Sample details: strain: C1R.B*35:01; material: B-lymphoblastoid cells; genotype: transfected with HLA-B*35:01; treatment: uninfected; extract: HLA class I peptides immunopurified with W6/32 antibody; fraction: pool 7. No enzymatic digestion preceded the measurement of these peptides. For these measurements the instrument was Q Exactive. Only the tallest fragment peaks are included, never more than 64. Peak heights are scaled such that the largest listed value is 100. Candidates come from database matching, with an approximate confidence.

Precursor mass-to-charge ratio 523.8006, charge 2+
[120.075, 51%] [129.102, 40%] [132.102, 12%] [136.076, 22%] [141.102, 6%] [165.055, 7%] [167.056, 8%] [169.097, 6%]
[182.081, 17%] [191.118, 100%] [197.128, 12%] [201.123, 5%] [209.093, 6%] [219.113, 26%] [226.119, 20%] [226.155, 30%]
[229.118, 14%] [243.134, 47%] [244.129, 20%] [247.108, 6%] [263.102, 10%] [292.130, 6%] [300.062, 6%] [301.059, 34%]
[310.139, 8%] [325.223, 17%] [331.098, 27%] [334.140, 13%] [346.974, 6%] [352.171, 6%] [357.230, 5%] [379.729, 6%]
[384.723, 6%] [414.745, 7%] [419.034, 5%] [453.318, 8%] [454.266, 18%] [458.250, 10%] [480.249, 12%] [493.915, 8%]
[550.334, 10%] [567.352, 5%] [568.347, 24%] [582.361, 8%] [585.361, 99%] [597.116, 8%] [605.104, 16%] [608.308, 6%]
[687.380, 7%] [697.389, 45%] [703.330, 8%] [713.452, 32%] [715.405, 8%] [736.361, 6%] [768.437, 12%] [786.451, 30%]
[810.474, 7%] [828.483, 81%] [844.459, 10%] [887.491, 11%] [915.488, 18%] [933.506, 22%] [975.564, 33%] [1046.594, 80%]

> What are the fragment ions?
y1 +L 132.10
y5 585.36
y6 +K 713.45
y6++ 357.23
y7 +D 828.48
y7++ 414.75
y8 +F 975.56
b2 +AF 219.11
b3 +D 334.14
b6 +KPK 687.38
b7 +V 786.45
b8 +E 915.49
b8++ 458.25
y2-H2O 243.13
y5-H2O 567.35
y7-H2O 810.47
b7-H2O 768.44
b7-H2O++ 384.72
a2 191.12
prec 1046.59
internal VE-CO 201.12
internal KP 226.16
internal VE 229.12
internal DK 244.13
internal FD 263.10
internal PKV 325.22
internal KPKV 453.32
internal PKVE 454.27

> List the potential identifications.
AFDKPKVEL
Assignment confidence: very strong

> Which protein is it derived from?
Adenosine deaminase (ADA, P00813), residues 6 to 14.

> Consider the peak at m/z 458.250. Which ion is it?
m/z 458.250 is assigned as b8++, that is, the first 8 residues (AFDKPKVE), charge 2+.